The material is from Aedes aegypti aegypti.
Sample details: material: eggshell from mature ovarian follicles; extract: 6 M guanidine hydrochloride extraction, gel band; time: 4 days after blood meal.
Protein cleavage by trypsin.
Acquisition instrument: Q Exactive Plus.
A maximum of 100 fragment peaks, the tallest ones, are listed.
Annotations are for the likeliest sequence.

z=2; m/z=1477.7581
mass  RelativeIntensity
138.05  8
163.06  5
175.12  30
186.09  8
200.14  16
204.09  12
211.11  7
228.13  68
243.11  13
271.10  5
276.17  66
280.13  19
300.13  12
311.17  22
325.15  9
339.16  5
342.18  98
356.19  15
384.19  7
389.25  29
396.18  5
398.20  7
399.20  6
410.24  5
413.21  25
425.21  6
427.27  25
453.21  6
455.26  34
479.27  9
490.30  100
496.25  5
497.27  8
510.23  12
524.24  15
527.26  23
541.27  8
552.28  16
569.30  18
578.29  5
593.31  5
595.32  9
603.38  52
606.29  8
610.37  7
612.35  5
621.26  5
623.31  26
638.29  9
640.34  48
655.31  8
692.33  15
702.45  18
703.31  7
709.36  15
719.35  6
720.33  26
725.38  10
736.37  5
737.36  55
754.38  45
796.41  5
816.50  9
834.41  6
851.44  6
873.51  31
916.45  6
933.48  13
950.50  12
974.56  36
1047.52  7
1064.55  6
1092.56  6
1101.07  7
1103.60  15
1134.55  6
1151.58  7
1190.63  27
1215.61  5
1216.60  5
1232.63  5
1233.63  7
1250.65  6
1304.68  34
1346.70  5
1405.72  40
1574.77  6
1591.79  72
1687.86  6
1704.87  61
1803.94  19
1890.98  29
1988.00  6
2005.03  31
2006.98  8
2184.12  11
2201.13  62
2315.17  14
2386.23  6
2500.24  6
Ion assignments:
- 175.12: y1
- 186.09: NA internal
- 200.14: a2
- 211.11: b2-NH3
- 228.13: b2
- 243.11: QN internal
- 276.17: y2
- 300.13: NAN internal
- 311.17: NPV internal
- 325.15: b3-NH3
- 342.18: b3
- 356.19: QNI internal
- 389.25: y3
- 398.20: PVNS internal
- 413.21: NINA internal
- 425.21: NPVN internal
- 427.27: a4
- 455.26: b4
- 490.30: y4
- 497.27: PVNSV internal
- 552.28: b5-NH3
- 569.30: b5
- 603.38: y5
- 612.35: a6
- 623.31: b6-NH3
- 640.34: b6
- 702.45: y6
- 736.37: b7-H2O
- 737.36: b7-NH3
- 754.38: b7
- 816.50: y7
- 834.41: b8-NH3
- 851.44: b8
- 873.51: y8
- 933.48: b9-NH3
- 950.50: b9
- 974.56: y9
- 1047.52: b10-NH3
- 1064.55: b10
- 1092.56: y21-NH3 2+
- 1101.07: y21 2+
- 1103.60: y10
- 1134.55: b11-NH3
- 1151.58: b11
- 1190.63: y11
- 1232.63: b12-H2O
- 1233.63: b12-NH3
- 1250.65: b12
- 1304.68: y12
- 1346.70: b13-NH3
- 1405.72: y13
- 1574.77: y15-NH3
- 1591.79: y15
- 1687.86: y16-NH3
- 1704.87: y16
- 1803.94: y17
- 1890.98: y18
- 1988.00: y19-NH3
- 2005.03: y19
- 2184.12: y21-NH3
- 2201.13: y21
- 2315.17: y22
- 2386.23: y23
- 2500.24: y24
Top hit: VQNINANPVNSVIDATNSETGNVITITR (confidence 0.99)
Formula: C123H208N38O46; Share of listed intensity explained: 82%; Cleavages seen: 25 of 27; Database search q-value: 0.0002; Protein: AAEL000796-PA (AaeL_AAEL000796, Q17N11); Protein positions: 256-283; Protein's organism: Aedes aegypti; Observed mass: 2953.502 Da